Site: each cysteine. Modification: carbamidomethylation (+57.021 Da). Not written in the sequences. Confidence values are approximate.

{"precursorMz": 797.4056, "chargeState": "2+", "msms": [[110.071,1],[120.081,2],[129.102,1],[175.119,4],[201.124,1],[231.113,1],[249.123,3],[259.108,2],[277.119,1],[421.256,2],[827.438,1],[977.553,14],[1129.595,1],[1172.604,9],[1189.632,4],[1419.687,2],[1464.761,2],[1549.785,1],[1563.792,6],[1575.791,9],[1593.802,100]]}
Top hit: [+42.0106]-SFQPDTGRIEVFR
Certainty: 0.85
Modifications: acetylation on the N-terminus
Elemental formula: C71H108N20O22
Error: +1.2 ppm
Explained intensity: 86%
Backbone bonds with an ion: 6 of 12
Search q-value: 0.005
From protein: Pyruvate carboxylase, mitochondrial (PC, P11498)
Peaks accounted for:
| m/z | ion |
|---|---|
| 1593.802 | parent |
| 977.553 | y8 |
| 1172.604 | y10-17 |
| 175.119 | y1 |
| 1189.632 | y10 |
| 249.123 | a2 |
| 1464.761 | y12 |
| 120.081 | immonium F |
| 1419.687 | b12 |
| 421.256 | y3 |
| 259.108 | b2-18 |
| 277.119 | b2 |

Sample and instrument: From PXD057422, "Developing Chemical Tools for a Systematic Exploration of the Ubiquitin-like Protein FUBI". Species sampled: Homo sapiens. Conditions of this sample: strain: HEK293T; material: cell lysate pulldown; extract: neutravidin affinity pulldown. Cleaved with trypsin. Measured on Orbitrap Exploris 480. The software merged each recognised isotope cluster into one peak at charge 1.